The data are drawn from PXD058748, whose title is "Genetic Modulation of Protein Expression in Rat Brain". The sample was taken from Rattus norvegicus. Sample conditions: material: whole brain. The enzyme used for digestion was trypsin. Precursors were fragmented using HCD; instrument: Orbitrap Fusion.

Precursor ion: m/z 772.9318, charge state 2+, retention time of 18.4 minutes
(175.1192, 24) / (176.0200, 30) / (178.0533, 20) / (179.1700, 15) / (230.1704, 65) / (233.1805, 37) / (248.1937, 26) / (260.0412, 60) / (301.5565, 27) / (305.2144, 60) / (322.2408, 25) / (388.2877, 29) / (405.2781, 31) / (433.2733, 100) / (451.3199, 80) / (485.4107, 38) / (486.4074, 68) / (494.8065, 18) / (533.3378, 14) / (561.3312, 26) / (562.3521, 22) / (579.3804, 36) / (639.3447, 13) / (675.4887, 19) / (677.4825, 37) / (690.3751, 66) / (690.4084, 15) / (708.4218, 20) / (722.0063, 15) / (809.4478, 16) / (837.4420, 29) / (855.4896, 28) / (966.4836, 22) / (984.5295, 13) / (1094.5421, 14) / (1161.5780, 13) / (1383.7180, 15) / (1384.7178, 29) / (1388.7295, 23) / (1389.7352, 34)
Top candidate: [TMTpro]-QQEFEQK[TMTpro], probability 99%
PTMs: a TMTpro tag on the N-terminus and a TMTpro tag on K7
Chemical formula: C56[13C]14H111N13[15N]4O21
Error: -0.1 ppm
Intensity explained: 46%
Bonds covered: 6 of 6
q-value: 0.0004
Observed mass: 1543.849 Da
Matched peaks:
  433.2733 b1
  451.3199 y1
  690.3751 b3
  305.2144 tag ion
  579.3804 y2
  405.2781 a1
  837.4420 b4
  855.4896 y4
  561.3312 b2
  562.3521 y2-NH3
  966.4836 b5
  708.4218 y3
  809.4478 a4
  690.4084 y3-H2O
  533.3378 a2
  1094.5421 b6
  984.5295 y5